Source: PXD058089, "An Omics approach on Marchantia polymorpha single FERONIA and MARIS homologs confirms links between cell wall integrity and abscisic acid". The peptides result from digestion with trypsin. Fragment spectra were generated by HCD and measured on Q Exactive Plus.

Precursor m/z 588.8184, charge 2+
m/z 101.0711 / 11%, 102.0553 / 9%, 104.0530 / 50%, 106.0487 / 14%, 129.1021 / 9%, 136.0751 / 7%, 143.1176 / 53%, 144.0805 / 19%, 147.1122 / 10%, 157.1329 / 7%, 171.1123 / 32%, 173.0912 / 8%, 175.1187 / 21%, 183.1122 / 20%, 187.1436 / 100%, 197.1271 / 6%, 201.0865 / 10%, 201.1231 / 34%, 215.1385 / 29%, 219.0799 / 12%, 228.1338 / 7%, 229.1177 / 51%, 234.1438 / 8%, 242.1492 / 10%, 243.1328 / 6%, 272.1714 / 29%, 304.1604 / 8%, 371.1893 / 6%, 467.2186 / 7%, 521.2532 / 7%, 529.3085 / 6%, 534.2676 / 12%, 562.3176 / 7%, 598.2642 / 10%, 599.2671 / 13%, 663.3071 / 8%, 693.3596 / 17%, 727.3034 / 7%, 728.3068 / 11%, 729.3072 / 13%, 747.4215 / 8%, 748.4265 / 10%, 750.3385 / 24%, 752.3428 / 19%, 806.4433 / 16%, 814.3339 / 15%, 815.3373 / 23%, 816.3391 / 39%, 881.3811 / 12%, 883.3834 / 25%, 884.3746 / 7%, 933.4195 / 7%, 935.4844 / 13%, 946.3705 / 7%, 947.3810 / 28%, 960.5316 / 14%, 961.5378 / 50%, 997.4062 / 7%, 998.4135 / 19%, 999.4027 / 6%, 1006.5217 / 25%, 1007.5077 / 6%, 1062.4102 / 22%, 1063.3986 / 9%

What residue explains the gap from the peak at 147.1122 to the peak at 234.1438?
Observed 87.0316, residue mass 87.0320, matched to serine (S).

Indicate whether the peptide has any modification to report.
The answer is no.

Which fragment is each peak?
* 102.06 = imm(E)
* 104.05 = imm(M)
* 129.10 = y1-H2O
* 143.12 = a2
* 147.11 = y1
* 171.11 = b2
* 234.14 = y2
* 242.15 = b3
* 371.19 = b4
* 562.32 = y5
* 693.36 = y6
* 806.44 = y7
* 935.48 = y8
* 1006.52 = y9

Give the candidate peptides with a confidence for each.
{"AVAEIMNTISK": "99%"}

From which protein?
ACT domain-containing protein (AXG93_4697s1240, A0A176VPA5), residues 699 to 709.

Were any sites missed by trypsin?
No missed sites.